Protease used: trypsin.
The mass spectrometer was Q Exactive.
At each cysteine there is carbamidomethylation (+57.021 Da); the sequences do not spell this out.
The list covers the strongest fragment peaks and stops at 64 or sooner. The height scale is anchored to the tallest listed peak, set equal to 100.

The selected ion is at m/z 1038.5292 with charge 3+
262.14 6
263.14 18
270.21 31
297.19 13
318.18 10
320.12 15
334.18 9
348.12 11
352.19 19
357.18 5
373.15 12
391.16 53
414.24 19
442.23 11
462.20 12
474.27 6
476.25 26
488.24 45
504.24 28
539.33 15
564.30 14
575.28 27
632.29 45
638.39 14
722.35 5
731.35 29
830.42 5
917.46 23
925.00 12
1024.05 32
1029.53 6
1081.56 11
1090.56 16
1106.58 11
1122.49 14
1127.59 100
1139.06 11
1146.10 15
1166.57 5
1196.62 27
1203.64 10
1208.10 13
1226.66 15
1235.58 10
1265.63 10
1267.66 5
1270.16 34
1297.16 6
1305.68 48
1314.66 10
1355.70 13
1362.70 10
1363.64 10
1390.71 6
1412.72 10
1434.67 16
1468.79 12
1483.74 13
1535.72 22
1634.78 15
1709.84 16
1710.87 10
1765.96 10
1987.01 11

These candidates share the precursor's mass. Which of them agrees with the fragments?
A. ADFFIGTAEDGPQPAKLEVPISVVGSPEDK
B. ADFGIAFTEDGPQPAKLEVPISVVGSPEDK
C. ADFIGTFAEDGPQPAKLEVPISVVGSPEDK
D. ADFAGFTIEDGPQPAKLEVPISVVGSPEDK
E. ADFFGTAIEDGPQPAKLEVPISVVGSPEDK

Candidate B: ADFGIAFTEDGPQPAKLEVPISVVGSPEDK.

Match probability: 99%
Annotation: y11 = 1127.59 | b4 = 391.16 | y25 2+ = 1305.68 | y6 = 632.29 | y4 = 488.24 | b25 2+ = 1270.16 | y20 2+ = 1024.05 | y7 = 731.35 | b5 = 504.24 | y23 2+ = 1196.62 | b6 = 575.28 | a5 = 476.25 | y9 = 917.46 | b21-NH3 2+ = 1090.56 | DFG internal = 320.12 | y22 2+ = 1146.10 | y12 = 1226.66 | y11 2+ = 564.30 | PAKLEV internal = 638.39 | PAK internal = 297.19 | y13 = 1355.70 | y14 = 1468.79 | b4-H2O = 373.15 | y21 2+ = 1081.56 | b19 = 1987.01 | FGI internal = 318.18 | y2 = 262.14 | y27 2+ = 1390.71 | y25-NH3 2+ = 1297.16 | y7-H2O 2+ = 357.18 | y8 = 830.42 | b7 = 722.35